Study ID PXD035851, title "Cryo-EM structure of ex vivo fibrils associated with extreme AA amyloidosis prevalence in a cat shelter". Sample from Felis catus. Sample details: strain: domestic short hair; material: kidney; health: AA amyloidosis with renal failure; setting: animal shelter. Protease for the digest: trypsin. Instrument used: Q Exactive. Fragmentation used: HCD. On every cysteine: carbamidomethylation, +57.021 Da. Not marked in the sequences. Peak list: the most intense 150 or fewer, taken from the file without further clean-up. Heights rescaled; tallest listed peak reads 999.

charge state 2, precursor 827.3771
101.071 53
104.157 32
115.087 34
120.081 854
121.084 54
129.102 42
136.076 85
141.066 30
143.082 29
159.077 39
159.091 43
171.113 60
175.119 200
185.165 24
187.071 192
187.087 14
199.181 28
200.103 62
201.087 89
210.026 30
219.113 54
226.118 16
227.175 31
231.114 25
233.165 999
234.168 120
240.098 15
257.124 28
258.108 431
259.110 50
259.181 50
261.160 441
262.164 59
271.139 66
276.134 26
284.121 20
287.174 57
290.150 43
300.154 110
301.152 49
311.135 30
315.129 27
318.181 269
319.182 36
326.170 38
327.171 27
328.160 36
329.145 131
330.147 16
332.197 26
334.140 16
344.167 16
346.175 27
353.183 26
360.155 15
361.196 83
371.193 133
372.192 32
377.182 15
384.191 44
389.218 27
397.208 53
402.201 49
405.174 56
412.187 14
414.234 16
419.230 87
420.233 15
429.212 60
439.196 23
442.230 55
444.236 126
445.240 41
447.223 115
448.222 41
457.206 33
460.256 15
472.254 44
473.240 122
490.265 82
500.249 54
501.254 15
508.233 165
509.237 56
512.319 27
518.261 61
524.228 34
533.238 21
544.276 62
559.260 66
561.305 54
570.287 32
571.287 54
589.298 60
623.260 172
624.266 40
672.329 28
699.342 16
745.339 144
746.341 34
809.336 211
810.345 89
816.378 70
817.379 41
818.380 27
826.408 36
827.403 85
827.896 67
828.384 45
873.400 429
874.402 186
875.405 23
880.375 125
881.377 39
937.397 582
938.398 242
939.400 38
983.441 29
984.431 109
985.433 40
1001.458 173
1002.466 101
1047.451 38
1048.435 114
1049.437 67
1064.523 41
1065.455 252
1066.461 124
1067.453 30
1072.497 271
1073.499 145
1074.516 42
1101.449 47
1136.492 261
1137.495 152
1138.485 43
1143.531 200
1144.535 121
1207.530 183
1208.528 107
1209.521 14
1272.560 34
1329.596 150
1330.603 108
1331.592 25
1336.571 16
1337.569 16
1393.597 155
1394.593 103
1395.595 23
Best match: FLGEAAQGAWDM(+15.99)WR
Probability correct: 0.99
Alternative assignments: none
Formula: C75H104N20O21S; Monoisotopic mass: 1652.7406 Da; Intensity explained: 83%; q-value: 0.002; Measured neutral mass: 1652.740 Da
What each peak is: immonium Q at 101.071, AA-CO internal at 115.087, immonium F at 120.081, immonium F isotope at 121.084, AA internal at 143.082, GE-CO internal at 159.077, immonium W at 159.091, LG internal at 171.113, y1 at 175.119, GE internal at 187.071, AQ internal at 200.103, EA internal at 201.087, a2 at 233.165, a2 isotope at 234.168, GEA-H2O internal at 240.098, AQG internal at 257.124, GEA internal at 258.108, GEA internal isotope at 259.110, b2 at 261.160, b2 isotope at 262.164, AAQ internal at 271.139, LGE internal at 300.154, b3 at 318.181, b3 isotope at 319.182, AAQG internal at 328.160, GEAA internal at 329.145, GEAA internal isotope at 330.147, y2-NH3 at 344.167, y2 at 361.196, LGEA internal at 371.193, a4 at 419.230, a4 isotope at 420.233, b4-H2O at 429.212, y3-CH4SO at 444.236, y3-CH4SO isotope at 445.240, b4 at 447.223, a5 at 490.265, b5-H2O at 500.249, b5-H2O isotope at 501.254, y3 at 508.233, y3 isotope at 509.237, b5 at 518.261, y8-H2O++ at 524.228, y4-CH4SO at 559.260, a6 at 561.305, b6-H2O at 571.287, b6 at 589.298, y4 at 623.260, y4 isotope at 624.266, b7-H2O at 699.342, y5-CH4SO at 745.339, y5-CH4SO isotope at 746.341, y5 at 809.336, y5 isotope at 810.345, y6-CH4SO at 816.378, y6-CH4SO isotope at 817.379, y6-CH4SO 2nd isotope at 818.380, y7-CH4SO at 873.400, y7-CH4SO isotope at 874.402, y7-CH4SO 2nd isotope at 875.405, y6 at 880.375, y6 isotope at 881.377, y7 at 937.397, y7 isotope at 938.398, y7 2nd isotope at 939.400, y8-CH4SO at 1001.458, y8-CH4SO isotope at 1002.466, y8-H2O at 1047.451, y8-NH3 at 1048.435, y8-NH3 isotope at 1049.437, y8 at 1065.455, y8 isotope at 1066.461, y9-CH4SO at 1072.497, y9-CH4SO isotope at 1073.499, y9 at 1136.492, y9 isotope at 1137.495, y10-CH4SO at 1143.531, y10-CH4SO isotope at 1144.535, y10 at 1207.530, y10 isotope at 1208.528, y10 2nd isotope at 1209.521, y12-CH4SO at 1329.596, y12-CH4SO isotope at 1330.603, y11 at 1336.571, y11 isotope at 1337.569, y12 at 1393.597, y12 isotope at 1394.593, y12 2nd isotope at 1395.595